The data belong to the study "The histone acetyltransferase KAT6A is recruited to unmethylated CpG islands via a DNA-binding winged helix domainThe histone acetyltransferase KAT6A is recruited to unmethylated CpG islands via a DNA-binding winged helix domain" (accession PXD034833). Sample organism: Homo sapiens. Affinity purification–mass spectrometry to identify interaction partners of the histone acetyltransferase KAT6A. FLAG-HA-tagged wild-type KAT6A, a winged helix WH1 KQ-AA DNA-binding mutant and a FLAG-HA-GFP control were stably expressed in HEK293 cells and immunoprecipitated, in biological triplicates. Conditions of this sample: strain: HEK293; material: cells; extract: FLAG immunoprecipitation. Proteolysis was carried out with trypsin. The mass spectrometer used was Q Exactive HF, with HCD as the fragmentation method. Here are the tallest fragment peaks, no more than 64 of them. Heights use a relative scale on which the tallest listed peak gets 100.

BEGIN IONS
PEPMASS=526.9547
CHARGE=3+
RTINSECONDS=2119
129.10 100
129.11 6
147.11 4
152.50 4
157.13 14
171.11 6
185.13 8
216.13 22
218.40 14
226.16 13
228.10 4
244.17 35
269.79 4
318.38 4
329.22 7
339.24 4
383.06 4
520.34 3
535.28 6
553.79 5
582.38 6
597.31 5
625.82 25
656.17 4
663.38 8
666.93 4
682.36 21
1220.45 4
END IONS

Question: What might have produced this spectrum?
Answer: SKIGSTDNIKYQPK
Certainty: 99%
Alternatives: none in contention

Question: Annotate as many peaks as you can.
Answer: 147.11 [y1] | 244.17 [y2] | 535.28 [y4] | 663.38 [y5] | 553.79 [y9^2] | 597.31 [y10^2] | 625.82 [y11^2] | 682.36 [y12^2] | 216.13 [b2] | 329.22 [b3] | 129.10 [y1-H2O] | 226.16 [y2-H2O] | 171.11 [int IG]

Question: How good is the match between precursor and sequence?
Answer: Against the calculated m/z of 526.9544, the error is +0.6 ppm.

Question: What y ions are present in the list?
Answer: y1, y2, y4, y5, y9, y10, y11 and y12.

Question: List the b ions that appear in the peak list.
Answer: b2 and b3.

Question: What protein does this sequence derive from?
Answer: Microtubule-associated protein 2 (MAP2, P11137), residues 1675 to 1688.